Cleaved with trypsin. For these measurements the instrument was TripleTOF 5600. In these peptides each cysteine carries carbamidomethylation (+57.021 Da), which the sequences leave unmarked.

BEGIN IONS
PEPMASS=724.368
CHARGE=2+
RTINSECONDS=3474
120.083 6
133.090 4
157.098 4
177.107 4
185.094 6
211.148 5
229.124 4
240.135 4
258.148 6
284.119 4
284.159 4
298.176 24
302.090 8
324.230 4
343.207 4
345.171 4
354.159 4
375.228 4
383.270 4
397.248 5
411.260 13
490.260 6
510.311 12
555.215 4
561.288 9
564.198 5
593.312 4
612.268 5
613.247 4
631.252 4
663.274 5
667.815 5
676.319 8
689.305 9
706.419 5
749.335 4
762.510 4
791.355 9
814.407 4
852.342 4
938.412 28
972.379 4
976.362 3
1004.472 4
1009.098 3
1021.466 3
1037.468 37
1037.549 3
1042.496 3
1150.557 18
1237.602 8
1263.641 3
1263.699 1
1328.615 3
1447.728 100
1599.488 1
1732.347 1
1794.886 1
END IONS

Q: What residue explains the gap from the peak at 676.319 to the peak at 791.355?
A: The difference is 115.036, which corresponds to aspartate (D), residue mass 115.027.

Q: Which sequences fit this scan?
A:
#1 SPIIVFDDADVEK (0.99)

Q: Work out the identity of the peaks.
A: 120.083 immonium F, 157.098 a2, 185.094 b2, 258.148 y2-H2O, 298.176 b3, 324.230 int. PII, 375.228 y3, 411.260 b4, 490.260 y4, 561.288 y5, 676.319 y6, 791.355 y7, 938.412 y8, 1037.468 y9, 1150.557 y10, 1263.641 y11, 1447.728 precursor

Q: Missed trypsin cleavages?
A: None were missed.